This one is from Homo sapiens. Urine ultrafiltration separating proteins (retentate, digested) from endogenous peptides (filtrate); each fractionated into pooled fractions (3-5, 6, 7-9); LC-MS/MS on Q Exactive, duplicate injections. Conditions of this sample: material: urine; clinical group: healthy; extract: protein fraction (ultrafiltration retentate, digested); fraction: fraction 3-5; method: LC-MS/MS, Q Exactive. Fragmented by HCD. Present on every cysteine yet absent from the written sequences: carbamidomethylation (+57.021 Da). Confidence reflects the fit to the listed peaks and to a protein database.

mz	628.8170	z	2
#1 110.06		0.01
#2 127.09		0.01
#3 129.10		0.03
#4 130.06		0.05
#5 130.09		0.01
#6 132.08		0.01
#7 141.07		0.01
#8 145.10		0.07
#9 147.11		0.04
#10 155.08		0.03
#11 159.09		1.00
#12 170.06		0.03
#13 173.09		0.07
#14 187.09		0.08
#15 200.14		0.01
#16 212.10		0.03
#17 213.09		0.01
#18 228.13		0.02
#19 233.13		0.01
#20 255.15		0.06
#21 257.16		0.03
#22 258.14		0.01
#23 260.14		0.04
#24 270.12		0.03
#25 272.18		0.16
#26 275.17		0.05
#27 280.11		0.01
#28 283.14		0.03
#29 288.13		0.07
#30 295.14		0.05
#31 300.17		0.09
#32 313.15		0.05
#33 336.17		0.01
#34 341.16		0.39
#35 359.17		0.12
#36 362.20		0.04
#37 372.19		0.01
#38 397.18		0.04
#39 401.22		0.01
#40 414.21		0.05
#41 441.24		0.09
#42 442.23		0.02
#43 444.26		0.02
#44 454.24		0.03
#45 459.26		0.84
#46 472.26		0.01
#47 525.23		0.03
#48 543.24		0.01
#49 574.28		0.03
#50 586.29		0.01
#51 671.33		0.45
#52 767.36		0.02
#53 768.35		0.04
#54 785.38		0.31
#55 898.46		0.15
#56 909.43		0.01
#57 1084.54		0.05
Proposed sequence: ATWLNPDPSQK, probability 99%
Molecular formula: C56H85N15O18; Explained intensity: 92%; Bond coverage: 9 of 10; Taxon: Homo sapiens; Precursor neutral mass: 1255.619 Da; Order not shown by the fragments: A1-T2
Labelled peaks: 147.11: y1, 275.17: y2, 362.20: y3, 459.26: y4, 574.28: y5, 671.33: y6, 336.17: y6^2, 785.38: y7, 898.46: y8, 1084.54: y9, 173.09: b2, 359.17: b3, 472.26: b4, 586.29: b5, 129.10: y1-H2O, 130.09: y1-NH3, 257.16: y2-H2O, 258.14: y2-NH3, 441.24: y4-H2O, 767.36: y7-H2O, 768.35: y7-NH3, 155.08: b2-H2O, 341.16: b3-H2O, 454.24: b4-H2O, 145.10: a2, 444.26: a4, 212.10: internal NP, 213.09: internal PD, 228.13: internal LN, 260.14: internal TW-CO, 270.12: internal TW-H2O, 272.18: internal WL-CO, 288.13: internal TW, 295.14: internal PSQ-H2O, 300.17: internal WL, 313.15: internal PSQ, 401.22: internal TWL, 414.21: internal WLN, 525.23: internal PDPSQ, 159.09: W immonium